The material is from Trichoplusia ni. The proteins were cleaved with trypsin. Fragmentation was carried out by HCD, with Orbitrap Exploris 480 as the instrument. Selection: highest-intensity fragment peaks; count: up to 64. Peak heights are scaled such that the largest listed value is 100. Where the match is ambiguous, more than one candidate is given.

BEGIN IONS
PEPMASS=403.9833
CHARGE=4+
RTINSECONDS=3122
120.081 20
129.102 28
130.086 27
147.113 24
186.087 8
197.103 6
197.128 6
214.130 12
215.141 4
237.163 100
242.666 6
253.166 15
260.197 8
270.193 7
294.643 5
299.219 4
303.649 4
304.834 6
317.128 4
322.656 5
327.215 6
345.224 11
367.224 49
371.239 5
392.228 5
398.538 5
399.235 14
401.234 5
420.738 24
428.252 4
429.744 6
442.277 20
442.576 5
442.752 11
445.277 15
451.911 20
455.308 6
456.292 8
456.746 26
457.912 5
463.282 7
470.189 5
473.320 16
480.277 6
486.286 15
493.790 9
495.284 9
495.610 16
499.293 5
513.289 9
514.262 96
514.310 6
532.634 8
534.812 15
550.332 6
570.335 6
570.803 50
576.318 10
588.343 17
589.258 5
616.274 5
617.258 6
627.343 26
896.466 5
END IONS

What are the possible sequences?
LREDLRELDGRLK
How sure: 0.99
Alternatives: none

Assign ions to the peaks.
m/z 129.102: y1-18
m/z 130.086: y1-17
m/z 147.113: y1
m/z 214.130: internal-GR
m/z 237.163: y4^2+
m/z 253.166: b2-17
m/z 260.197: y2
m/z 270.193: b2
m/z 304.834: b7^3+
m/z 327.215: internal-GRL
m/z 367.224: y9^3+
m/z 371.239: a3
m/z 392.228: b6^2+
m/z 399.235: b3
m/z 451.911: b11^3+
m/z 455.308: y4-18
m/z 456.292: y4-17
m/z 456.746: b7^2+
m/z 473.320: y4
m/z 493.790: y8^2+
m/z 513.289: b8^2+
m/z 514.262: b4
m/z 550.332: y9^2+
m/z 570.335: y5-18
m/z 570.803: b9^2+
m/z 588.343: y5
m/z 627.343: b5

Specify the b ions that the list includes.
b2, b3, b4, b5, b6, b7, b8, b9 and b11.